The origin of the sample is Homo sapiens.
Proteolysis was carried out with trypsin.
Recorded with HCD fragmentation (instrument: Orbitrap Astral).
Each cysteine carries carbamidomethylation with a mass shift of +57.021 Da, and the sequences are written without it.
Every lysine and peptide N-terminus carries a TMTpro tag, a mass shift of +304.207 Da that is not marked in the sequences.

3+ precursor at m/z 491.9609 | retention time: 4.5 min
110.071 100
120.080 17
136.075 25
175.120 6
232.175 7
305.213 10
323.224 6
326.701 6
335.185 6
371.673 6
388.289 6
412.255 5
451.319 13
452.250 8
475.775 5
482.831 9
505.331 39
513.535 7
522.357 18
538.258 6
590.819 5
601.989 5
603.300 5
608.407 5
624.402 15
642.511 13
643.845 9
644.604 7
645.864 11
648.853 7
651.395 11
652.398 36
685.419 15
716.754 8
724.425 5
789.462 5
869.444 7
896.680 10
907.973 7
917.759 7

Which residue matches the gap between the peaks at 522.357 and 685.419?
Spacing 163.062 -> tyrosine (Y), residue mass 163.063.

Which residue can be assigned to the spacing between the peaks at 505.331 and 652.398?
gap=147.067; residue=phenylalanine (F); residue mass=147.068

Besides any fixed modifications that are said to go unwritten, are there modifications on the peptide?
None.

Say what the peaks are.
- y1, 451.32
- y2, 522.36
- y3, 685.42
- b2, 505.33
- b3, 652.40
- b4, 789.46
- a3, 624.40
- immonium H, 110.07
- immonium F, 120.08
- immonium Y, 136.08
- cleaved tag, 305.21

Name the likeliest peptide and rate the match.
SIFHYAK (very strong, 98%)

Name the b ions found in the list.
b2, b3 and b4.